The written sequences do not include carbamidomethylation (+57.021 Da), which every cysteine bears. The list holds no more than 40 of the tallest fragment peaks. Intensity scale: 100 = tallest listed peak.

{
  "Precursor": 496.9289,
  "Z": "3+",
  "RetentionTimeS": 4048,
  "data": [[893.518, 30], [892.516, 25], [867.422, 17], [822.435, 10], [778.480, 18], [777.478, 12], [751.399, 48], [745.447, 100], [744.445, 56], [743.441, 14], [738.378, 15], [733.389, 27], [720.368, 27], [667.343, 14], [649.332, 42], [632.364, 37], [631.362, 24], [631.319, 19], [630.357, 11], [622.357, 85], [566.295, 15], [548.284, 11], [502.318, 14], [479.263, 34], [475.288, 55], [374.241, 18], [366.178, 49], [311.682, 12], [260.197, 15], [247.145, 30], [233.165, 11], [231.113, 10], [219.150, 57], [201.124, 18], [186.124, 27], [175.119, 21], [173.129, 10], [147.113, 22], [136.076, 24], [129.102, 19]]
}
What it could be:
#1 DLHISTAEFTNLK - confident
Modifications: none; Chemical formula: C66H105N17O22; Theoretical neutral mass: 1487.7620 Da; Share of listed intensity explained: 50%; Backbone bonds with an ion: 10 of 12; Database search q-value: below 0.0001; From protein: Centromere/kinetochore protein zw10 homolog (Zw10, G3ILM5); Position in protein: 84-96; Precursor neutral mass: 1487.765 Da
Peak labels: 129.102 y1-H2O | 147.113 y1 | 201.124 a2 | 260.197 y2 | 311.682 y5++ | 366.178 b3 | 374.241 y3 | 475.288 y4 | 479.263 b4 | 548.284 b5-H2O | 566.295 b5 | 622.357 y5 | 649.332 b6-H2O | 667.343 b6 | 720.368 b7-H2O | 733.389 y6-H2O | 738.378 b7 | 751.399 y6 | 822.435 y7 | 867.422 b8

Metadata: The sample comes from Cricetulus griseus. Experimental condition: strain: CHO-K1GS (non-antibody producing); material: cell pellet; medium: CD FortiCHO with 4 mM L-glutamine; treatment: cycloheximide before harvest; dose: 100 µg/ml for 5 min; time: 96 h (exponential phase). Proteins were digested with trypsin. Fragmentation was carried out by HCD, with Orbitrap Eclipse as the instrument.